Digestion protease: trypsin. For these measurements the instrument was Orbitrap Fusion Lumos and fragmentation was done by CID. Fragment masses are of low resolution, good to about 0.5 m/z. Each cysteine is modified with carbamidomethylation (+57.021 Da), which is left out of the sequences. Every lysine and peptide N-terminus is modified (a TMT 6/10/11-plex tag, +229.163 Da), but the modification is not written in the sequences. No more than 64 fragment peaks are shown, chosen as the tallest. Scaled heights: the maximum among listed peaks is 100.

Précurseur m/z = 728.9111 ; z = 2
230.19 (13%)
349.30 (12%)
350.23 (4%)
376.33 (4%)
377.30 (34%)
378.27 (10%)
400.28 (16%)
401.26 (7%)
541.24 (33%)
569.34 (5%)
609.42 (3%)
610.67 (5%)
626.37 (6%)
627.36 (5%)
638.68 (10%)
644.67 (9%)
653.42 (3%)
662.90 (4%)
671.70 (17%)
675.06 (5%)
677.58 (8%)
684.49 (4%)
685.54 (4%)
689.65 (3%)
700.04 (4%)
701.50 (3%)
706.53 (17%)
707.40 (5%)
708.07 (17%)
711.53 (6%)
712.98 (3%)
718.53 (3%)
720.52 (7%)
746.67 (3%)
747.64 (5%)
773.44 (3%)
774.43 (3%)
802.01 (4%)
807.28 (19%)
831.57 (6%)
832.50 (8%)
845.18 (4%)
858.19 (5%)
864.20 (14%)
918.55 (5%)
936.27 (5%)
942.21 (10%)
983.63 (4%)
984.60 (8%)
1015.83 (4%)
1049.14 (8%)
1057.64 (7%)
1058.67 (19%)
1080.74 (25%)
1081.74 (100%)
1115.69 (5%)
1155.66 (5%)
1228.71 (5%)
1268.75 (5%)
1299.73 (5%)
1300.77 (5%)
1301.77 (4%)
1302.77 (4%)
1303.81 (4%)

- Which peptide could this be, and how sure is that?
  FPPLFPEGPAR
Posterior probability: 0.98

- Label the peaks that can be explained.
  400.28 y4; 626.37 y6; 773.44 y7; 983.63 y9; 1080.74 y10; 541.24 y10^2; 377.30 b1; 684.49 b4; 831.57 b5; 1057.64 b7; 609.42 y6-NH3; 349.30 a1; 378.27 b1 13C

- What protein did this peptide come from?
  DNA polymerase epsilon catalytic subunit A (POLE, Q07864), residues 695 to 705.

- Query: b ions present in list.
  b1, b4, b5 and b7.

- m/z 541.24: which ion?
  The identity of the m/z 541.24 peak is y10^2: the last 10 residues (PPLFPEGPAR), charge 2+.